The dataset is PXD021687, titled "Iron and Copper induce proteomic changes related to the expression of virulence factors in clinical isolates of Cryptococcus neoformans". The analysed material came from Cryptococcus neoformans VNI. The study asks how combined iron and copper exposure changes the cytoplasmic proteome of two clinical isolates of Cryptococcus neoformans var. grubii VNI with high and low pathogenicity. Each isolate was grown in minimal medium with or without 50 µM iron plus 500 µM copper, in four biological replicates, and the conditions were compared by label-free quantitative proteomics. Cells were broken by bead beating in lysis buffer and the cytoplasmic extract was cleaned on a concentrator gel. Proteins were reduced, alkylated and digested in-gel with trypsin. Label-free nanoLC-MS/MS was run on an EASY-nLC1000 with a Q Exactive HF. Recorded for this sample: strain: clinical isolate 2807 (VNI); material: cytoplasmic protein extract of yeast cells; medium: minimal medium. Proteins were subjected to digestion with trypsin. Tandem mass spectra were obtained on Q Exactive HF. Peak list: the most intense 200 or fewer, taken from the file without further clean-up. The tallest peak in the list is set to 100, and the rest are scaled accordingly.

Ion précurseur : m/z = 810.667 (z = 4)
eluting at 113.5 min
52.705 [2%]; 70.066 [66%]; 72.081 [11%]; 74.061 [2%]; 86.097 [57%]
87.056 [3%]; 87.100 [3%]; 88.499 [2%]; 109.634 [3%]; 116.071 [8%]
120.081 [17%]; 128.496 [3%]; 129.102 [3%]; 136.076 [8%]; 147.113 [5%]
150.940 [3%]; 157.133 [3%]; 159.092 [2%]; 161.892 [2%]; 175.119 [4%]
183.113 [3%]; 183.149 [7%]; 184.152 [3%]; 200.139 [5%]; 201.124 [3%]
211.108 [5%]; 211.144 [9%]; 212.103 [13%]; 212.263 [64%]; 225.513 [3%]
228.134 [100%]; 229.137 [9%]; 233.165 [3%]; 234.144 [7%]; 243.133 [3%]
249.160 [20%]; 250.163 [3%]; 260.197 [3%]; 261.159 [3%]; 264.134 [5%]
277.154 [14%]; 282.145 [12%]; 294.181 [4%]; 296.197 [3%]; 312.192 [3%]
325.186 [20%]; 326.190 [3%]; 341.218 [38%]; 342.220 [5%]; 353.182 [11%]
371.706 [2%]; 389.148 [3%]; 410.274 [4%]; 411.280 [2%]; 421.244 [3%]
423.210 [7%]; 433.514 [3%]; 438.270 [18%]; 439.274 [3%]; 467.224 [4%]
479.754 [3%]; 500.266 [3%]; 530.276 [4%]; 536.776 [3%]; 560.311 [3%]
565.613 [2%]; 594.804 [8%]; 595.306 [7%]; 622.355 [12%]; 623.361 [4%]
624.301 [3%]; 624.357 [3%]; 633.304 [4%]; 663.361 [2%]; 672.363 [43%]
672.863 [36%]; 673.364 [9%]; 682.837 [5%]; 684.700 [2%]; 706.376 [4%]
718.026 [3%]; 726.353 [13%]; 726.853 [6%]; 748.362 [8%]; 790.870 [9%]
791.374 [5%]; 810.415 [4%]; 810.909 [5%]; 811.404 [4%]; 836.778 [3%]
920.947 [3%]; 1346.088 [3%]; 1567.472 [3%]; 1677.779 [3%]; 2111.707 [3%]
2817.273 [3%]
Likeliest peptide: LNLPPSPPASNPLTFLESVESGHSAHSVQAR
How sure: 90%
Mods: none
Intensity explained: 60%
Bond coverage: 12 of 30
Fragment matches:
  175.12 y1
  560.31 y5
  633.30 y12^2+
  682.84 y13^2+
  726.35 y14^2+
  790.87 y15^2+
  920.95 y17^2+
  718.03 y20^3+
  228.13 b2
  341.22 b3
  438.27 b4
  622.36 b6
  624.30 y12-H2O^2+
  211.11 b2-NH3
  421.24 b4-NH3
  200.14 a2
  410.27 a4
  183.15 LP-CO internal
  211.14 LP internal
  212.10 NP internal
  233.17 FL-CO internal
  243.13 LE internal
  261.16 FL internal
  264.13 PPS-H2O internal
  282.15 PPS internal
  294.18 PLT-H2O internal
  312.19 PLT internal
  325.19 NLP internal
  353.18 SPPA internal
  467.22 PPASN internal
  70.07 P immonium
  72.08 V immonium
  74.06 T immonium
  86.10 L/I immonium
  87.06 N immonium
  120.08 F immonium
  87.10 L/I immonium iso1
  184.15 LP-CO internal iso1
  229.14 b2 iso1
  326.19 NLP internal iso1
  342.22 b3 iso1
  411.28 a4 iso1
  439.27 b4 iso1
  623.36 b6 iso1
  726.85 y14^2+ iso1
  791.37 y15^2+ iso1